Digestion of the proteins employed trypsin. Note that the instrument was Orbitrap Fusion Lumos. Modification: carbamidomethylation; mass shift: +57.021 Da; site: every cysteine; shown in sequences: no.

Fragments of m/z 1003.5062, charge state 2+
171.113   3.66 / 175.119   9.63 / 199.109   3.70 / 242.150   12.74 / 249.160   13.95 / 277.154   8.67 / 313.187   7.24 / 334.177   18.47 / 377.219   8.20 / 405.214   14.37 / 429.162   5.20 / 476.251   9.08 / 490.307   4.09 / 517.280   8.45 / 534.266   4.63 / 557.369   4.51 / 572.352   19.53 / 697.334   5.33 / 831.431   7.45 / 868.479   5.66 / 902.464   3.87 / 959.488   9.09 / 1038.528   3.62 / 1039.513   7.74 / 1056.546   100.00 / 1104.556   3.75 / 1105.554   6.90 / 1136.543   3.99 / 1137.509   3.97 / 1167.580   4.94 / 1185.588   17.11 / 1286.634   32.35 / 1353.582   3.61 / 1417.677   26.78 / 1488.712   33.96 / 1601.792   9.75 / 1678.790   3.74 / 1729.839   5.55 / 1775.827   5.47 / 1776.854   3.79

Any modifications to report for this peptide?
Negative.

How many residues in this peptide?
Its length is 20 residues.

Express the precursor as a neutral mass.
2004.998 Da, i.e. (m/z − 1.00728) × 2.

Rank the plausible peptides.
YIGAIAMTEPGAGSDLQGVR
Confidence: 99%
Next best: n/a

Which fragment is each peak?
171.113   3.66 [int. IG] / 175.119   9.63 [y1] / 199.109   3.70 [n/a] / 242.150   12.74 [int. LQ] / 249.160   13.95 [a2] / 277.154   8.67 [b2] / 313.187   7.24 [int. GAIA] / 334.177   18.47 [b3] / 377.219   8.20 [a4] / 405.214   14.37 [b4] / 429.162   5.20 [n/a] / 476.251   9.08 [n/a] / 490.307   4.09 [n/a] / 517.280   8.45 [n/a] / 534.266   4.63 [n/a] / 557.369   4.51 [n/a] / 572.352   19.53 [y5] / 697.334   5.33 [n/a] / 831.431   7.45 [y8] / 868.479   5.66 [n/a] / 902.464   3.87 [y9] / 959.488   9.09 [y10] / 1038.528   3.62 [y11-H2O] / 1039.513   7.74 [y11-NH3] / 1056.546   100.00 [y11] / 1104.556   3.75 [n/a] / 1105.554   6.90 [n/a] / 1136.543   3.99 [n/a] / 1137.509   3.97 [n/a] / 1167.580   4.94 [y12-H2O] / 1185.588   17.11 [y12] / 1286.634   32.35 [y13] / 1353.582   3.61 [n/a] / 1417.677   26.78 [y14] / 1488.712   33.96 [y15] / 1601.792   9.75 [y16] / 1678.790   3.74 [n/a] / 1729.839   5.55 [y18] / 1775.827   5.47 [n/a] / 1776.854   3.79 [n/a]

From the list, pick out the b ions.
b2, b3 and b4.

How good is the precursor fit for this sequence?
m/z calculated: 1003.5042. Resulting error: +2.0 ppm.

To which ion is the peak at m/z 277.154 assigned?
The peak at m/z 277.154 is b2: the first 2 residues (YI), charge 1+.

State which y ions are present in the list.
y1, y5, y8, y9, y10, y11, y12, y13, y14, y15, y16 and y18.